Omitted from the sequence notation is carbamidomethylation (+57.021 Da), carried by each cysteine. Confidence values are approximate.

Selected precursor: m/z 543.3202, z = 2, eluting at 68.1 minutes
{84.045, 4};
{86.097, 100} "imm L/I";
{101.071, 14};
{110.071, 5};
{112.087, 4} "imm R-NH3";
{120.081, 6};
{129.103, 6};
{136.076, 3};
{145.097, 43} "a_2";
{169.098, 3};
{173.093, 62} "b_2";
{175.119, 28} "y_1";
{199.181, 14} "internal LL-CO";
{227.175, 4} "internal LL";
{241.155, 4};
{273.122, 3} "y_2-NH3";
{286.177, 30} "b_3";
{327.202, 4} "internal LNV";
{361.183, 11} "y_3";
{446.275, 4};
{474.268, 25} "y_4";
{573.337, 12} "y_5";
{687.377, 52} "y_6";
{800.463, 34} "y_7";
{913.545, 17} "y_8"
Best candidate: TALLNVLADR
Conf.: 99%
Lower-ranked matches: nothing close
Modified residues: none
Elemental formula: C47H84N14O15
Theoretical neutral mass: 1084.6241 Da
Bonds covered: 7 of 9
Measured neutral mass: 1084.626 Da
Order not shown by the fragments: T1-A2, A8-D9

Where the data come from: The sample derives from Microbacterium sp. Proteins were separated by SDS-PAGE, gel bands were excised and digested with trypsin, and peptides were analysed by nanoLC-MS/MS with a 180-min gradient on a Q Exactive HF. The sample: strain: HG3. Protein cleavage by trypsin. Instrument for these spectra: Q Exactive HF.